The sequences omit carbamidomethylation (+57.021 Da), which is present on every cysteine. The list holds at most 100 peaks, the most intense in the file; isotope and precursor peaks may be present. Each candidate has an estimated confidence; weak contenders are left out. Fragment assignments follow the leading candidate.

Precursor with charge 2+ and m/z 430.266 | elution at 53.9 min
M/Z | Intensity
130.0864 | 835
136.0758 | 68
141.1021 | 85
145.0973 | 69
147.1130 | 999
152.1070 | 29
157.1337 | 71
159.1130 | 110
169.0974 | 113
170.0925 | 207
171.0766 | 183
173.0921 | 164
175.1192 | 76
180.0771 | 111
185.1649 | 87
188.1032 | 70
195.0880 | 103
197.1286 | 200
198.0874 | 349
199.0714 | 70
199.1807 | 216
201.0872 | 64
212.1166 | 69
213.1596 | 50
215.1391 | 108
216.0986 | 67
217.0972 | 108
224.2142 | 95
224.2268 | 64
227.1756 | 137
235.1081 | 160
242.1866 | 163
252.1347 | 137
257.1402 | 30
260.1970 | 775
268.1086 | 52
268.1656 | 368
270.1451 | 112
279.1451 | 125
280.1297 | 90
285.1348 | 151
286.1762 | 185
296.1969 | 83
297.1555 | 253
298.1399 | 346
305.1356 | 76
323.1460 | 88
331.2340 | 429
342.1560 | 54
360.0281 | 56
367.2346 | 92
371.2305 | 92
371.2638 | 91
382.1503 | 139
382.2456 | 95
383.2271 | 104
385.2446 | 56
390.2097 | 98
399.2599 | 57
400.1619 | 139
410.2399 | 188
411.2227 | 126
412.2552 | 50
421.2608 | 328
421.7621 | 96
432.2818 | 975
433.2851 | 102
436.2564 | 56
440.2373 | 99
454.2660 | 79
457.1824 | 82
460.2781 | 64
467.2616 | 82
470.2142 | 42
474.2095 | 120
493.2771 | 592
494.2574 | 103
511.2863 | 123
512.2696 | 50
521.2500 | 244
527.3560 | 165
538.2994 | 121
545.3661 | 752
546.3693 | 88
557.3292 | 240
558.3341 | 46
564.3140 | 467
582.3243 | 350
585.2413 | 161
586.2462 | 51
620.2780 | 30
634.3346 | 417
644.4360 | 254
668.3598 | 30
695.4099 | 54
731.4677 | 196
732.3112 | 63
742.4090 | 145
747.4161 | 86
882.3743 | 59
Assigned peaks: 147.1130: y1, 260.1970: y2, 331.2340: y3, 432.2818: y4, 545.3661: y5, 644.4360: y6, 731.4677: y7, 216.0986: b2, 130.0864: y1-NH3, 242.1866: y2-H2O, 527.3560: y5-H2O, 198.0874: b2-H2O, 199.0714: b2-NH3, 297.1555: b3-H2O, 298.1399: b3-NH3, 410.2399: b4-H2O, 411.2227: b4-NH3, 511.2863: b5-H2O, 512.2696: b5-NH3, 582.3243: b6-H2O, 695.4099: b7-H2O, 188.1032: a2, 421.2608: p-H2O++, 145.0973: int. TA-CO, 173.0921: int. TA, 185.1649: int. VL-CO, 197.1286: int. LT-H2O, 213.1596: int. VL, 215.1391: int. LT, 268.1656: int. LTA-H2O, 286.1762: int. LTA, 385.2446: int. VLTA, 399.2599: int. LTAL, 421.7621: p-H2O++ isotope, 433.2851: y4 isotope, 546.3693: y5 isotope
Peptide call: QSVLTALK
Assignment confidence: 0.99
Next best: nothing close
Modifications: none
Monoisotopic mass: 858.5175 Da
Organism: Cajanus cajan
Probable second peptide in the scan: ILIMGGTR/2 at m/z 430.75, with 175.1192: y1, 227.1756: b2, 390.2097: y4, 521.2500: y5, 634.3346: y6, 747.4161: y7

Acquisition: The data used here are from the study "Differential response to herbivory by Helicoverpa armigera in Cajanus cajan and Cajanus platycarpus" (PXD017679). Sample from Cajanus cajan. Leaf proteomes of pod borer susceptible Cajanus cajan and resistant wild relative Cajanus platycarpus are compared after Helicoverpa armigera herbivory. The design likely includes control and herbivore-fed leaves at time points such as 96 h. Digestion enzyme: trypsin. Instrument of acquisition: Q Exactive HF.